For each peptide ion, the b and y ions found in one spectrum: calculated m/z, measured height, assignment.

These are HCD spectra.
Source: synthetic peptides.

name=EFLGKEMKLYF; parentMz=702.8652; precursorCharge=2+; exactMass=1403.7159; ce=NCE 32
#MZ,Relative,annotation
166.086,82,y1
277.118,100,b2
329.150,67,y2
570.329,15,y4
620.326,12,b10^2
704.361,17,b6
835.402,14,b7
1015.528,47,y8
1076.581,27,b9

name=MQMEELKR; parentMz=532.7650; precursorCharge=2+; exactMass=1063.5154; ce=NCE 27
#MZ,Relative,annotation
175.119,12,y1
260.106,52,b2
303.214,3,y2
391.147,5,b3
403.215,8,y6^2
416.298,6,y3
467.245,20,y7^2
520.189,2,b4
545.341,9,y4
649.232,2,b5
674.383,23,y5
762.316,2,b6
805.424,100,y6
933.482,14,y7

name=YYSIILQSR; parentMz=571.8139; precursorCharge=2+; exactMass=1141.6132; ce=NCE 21
#MZ,Relative,annotation
175.119,1,y1
262.151,6,y2
308.692,1,y5^2
327.134,40,b2
365.235,1,y6^2
390.210,13,y3
408.751,2,y7^2
414.166,15,b3
490.282,2,y8^2
503.294,30,y4
527.250,6,b4
616.378,43,y5
640.334,7,b5
729.462,15,y6
753.418,2,b6
816.494,100,y7
881.477,1,b7
968.509,1,b8
979.557,5,y8

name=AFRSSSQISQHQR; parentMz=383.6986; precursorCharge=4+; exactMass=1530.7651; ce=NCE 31
#MZ,Relative,annotation
175.119,23,y1
219.113,4,b2
219.114,4,y5^3
220.622,16,y3^2
231.627,2,b4^2
284.651,4,y4^2
303.178,37,y2
328.167,48,y5^2
375.214,9,b3
384.709,23,y6^2
438.560,5,y11^3
439.230,4,b8^2
440.236,92,y3
462.246,7,b4
487.583,13,y12^3
492.254,3,y8^2
549.278,16,b5
568.295,30,y4
579.286,2,y10^2
636.310,12,b6
655.327,100,y5
657.337,8,y11^2
764.369,8,b7
768.411,13,y6

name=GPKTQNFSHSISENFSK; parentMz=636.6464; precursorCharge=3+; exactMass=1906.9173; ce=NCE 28
#MZ,Relative,annotation
147.113,39,y1
155.081,8,b2
234.145,23,y2
495.256,13,y4
499.246,83,b9^2
524.757,38,y9^2
542.762,77,b10^2
599.304,20,b11^2
624.299,24,y5
626.326,28,b6
642.820,21,b12^2
707.341,19,b13^2
711.331,50,y6
764.363,40,b14^2
773.394,23,b7
824.415,57,y7
837.897,29,b15^2
860.426,56,b8
881.413,17,b16^2
911.447,100,y8

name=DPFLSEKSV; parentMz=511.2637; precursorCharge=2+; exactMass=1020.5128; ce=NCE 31
#MZ,Relative,annotation
118.086,11,y1
205.118,24,y2
213.087,69,b2
333.213,44,y3
360.155,100,b3
405.224,2,y7^2
409.208,1,b7^2
452.724,2,b8^2
453.750,34,y8^2
462.256,16,y4
473.239,19,b4
549.288,97,y5
560.271,6,b5
662.372,61,y6
689.314,3,b6
809.440,38,y7
817.409,2,b7
904.441,5,b8
906.493,1,y8

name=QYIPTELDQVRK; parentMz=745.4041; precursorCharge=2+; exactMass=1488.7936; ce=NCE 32
#MZ,Relative,annotation
147.113,4,y1
292.129,33,b2
405.213,16,b3
530.341,6,y4
543.301,16,y9^2
599.843,7,y10^2
758.452,7,y6
988.542,7,y8
1085.595,100,y9
1198.679,10,y10

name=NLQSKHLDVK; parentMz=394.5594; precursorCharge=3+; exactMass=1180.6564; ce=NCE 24
#MZ,Relative,annotation
147.113,69,y1
228.134,15,b2
246.181,100,y2
361.208,7,y3
413.743,9,y7^2
468.749,28,b8^2
477.772,38,y8^2
534.314,61,y9^2
611.351,12,y5
826.478,9,y7

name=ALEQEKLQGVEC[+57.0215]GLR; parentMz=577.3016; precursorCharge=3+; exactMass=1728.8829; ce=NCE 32
#MZ,Relative,annotation
175.119,23,y1
185.128,60,b2
253.131,5,y4^2
288.203,7,y2
314.171,10,b3
317.652,2,y5^2
345.224,19,y3
367.187,2,y6^2
442.230,3,b4
459.727,2,y8^2
505.255,42,y4
571.272,8,b5
580.316,27,y10^2
634.298,70,y5
644.838,26,y11^2
699.367,4,b6
708.867,31,y12^2
733.366,13,y6
773.388,100,y13^2
790.388,82,y7
812.451,7,b7
829.930,5,y14^2
918.446,39,y8
940.510,3,b8
997.531,8,b9
1031.530,34,y9
1159.625,7,y10
1288.668,4,y11

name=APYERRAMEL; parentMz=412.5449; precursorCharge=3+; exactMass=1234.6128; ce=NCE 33
#MZ,Relative,annotation
132.102,16,y1
169.097,4,b2
387.206,6,b6^2
388.216,13,y6^2
452.737,14,y7^2
488.245,3,b8^2
534.269,85,y8^2
552.766,7,b9^2
582.795,100,y9^2
619.323,2,y5

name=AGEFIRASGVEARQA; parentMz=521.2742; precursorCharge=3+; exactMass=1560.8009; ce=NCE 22
#MZ,Relative,annotation
129.066,19,b2
218.114,1,y2
223.130,1,y4^2
258.108,22,b3
287.651,5,y5^2
337.185,5,y6^2
337.685,4,b6^2
365.696,3,y7^2
373.203,2,b7^2
374.215,4,y3
405.177,8,b4
409.212,2,y8^2
416.719,7,b8^2
444.730,1,y9^2
445.252,26,y4
494.764,11,b10^2
518.261,3,b5
522.781,24,y10^2
559.285,8,b11^2
574.294,49,y5
579.323,48,y11^2
594.804,1,b12^2
652.857,100,y12^2
672.855,3,b13^2
673.363,6,y6
674.362,3,b6
717.378,40,y13^2
730.384,11,y7
736.884,5,b14^2
745.399,2,b7
745.889,47,y14^2
817.416,2,y8
832.431,3,b8
888.453,1,y9
889.453,12,b9
988.521,5,b10

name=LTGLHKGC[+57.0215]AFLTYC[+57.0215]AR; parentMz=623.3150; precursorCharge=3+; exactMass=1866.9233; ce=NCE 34
#MZ,Relative,annotation
175.119,18,y1
215.139,20,b2
246.156,5,y2
272.160,2,b3
285.129,3,y4^2
406.187,18,y3
469.747,3,b9^2
522.303,4,b5
543.282,5,b10^2
569.250,38,y4
670.298,100,y5
673.821,10,y11^2
707.420,3,b7
742.350,18,y12^2
783.382,57,y6
827.403,13,y14^2
867.451,2,b8
877.927,8,y15^2
930.450,19,y7
938.488,6,b9
1001.487,8,y8
1085.556,7,b10
1161.518,5,y9
1218.539,26,y10
1346.634,8,y11

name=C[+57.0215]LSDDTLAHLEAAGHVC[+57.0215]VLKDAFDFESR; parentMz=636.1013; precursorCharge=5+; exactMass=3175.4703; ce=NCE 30
#MZ,Relative,annotation
175.119,36,y1
262.151,62,y2
274.122,49,b2
361.154,19,b3
391.194,29,y3
538.262,100,y4
557.762,16,y9^2
574.947,10,y14^3
593.954,9,y15^3
614.304,8,y10^2
653.289,98,y5
663.838,10,y11^2
684.327,9,y18^3
743.853,56,y12^2
767.708,41,y20^3
791.387,22,y21^3
793.388,42,y13^2
800.357,55,y6
829.081,13,y22^3
862.764,14,y23^3
871.394,39,y7
890.428,24,y15^2
901.106,25,y24^3
925.946,23,y16^2
968.459,12,y26^3
986.421,59,y8
1025.986,20,y18^2
1082.528,35,y19^2
1114.516,25,y9
1227.600,19,y10

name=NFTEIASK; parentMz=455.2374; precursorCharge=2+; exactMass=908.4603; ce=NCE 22
#MZ,Relative,annotation
147.113,3,y1
234.145,5,y2
262.119,26,b2
305.182,12,y3
324.682,1,y6^2
363.166,3,b3
398.216,9,y7^2
418.266,7,y4
492.209,1,b4
547.309,18,y5
648.356,100,y6
795.425,7,y7